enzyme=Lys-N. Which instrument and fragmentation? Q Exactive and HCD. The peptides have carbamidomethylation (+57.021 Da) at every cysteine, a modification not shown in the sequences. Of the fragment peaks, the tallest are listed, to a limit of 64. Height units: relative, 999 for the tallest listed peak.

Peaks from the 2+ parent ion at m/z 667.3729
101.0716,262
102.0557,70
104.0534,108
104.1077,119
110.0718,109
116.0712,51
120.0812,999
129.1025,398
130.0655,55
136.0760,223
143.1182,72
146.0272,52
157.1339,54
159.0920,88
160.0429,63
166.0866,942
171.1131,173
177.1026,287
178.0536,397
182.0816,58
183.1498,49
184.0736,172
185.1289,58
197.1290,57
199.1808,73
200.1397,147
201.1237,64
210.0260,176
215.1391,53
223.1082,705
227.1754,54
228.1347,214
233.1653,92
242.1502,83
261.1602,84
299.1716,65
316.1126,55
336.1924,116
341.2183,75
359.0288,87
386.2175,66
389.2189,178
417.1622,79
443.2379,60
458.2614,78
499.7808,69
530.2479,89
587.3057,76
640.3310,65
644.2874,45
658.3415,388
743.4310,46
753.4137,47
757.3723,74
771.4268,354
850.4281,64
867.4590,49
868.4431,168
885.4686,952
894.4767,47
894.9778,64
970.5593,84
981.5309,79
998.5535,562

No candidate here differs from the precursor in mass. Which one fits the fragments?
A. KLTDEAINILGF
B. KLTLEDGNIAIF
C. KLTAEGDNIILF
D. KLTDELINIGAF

Best fit: A
b and y ion matches: 12 for A, 1 for B, 1 for C and 3 for D.

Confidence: 99%
Matched peaks: 102.06 (immonium E), 120.08 (immonium F), 143.12 (int LG-CO), 157.13 (int AI-CO), 166.09 (y1), 171.11 (int LG), 185.13 (int AI), 197.13 (int LT-H2O), 199.18 (int IL-CO), 200.14 (int IN-CO), 215.14 (int LT), 223.11 (y2), 227.18 (int IL), 228.13 (int IN), 299.17 (int AIN), 316.11 (int DEA), 336.19 (y3), 341.22 (int INI), 386.22 (b7++), 417.16 (int TDEA), 443.24 (b8++), 458.26 (b4), 499.78 (b9++), 587.31 (b5), 640.33 (b6-H2O), 658.34 (b6), 743.43 (a7), 753.41 (b7-H2O), 771.43 (b7), 867.46 (b8-H2O), 868.44 (b8-NH3), 885.47 (b8), 970.56 (a9), 981.53 (b9-NH3), 998.55 (b9)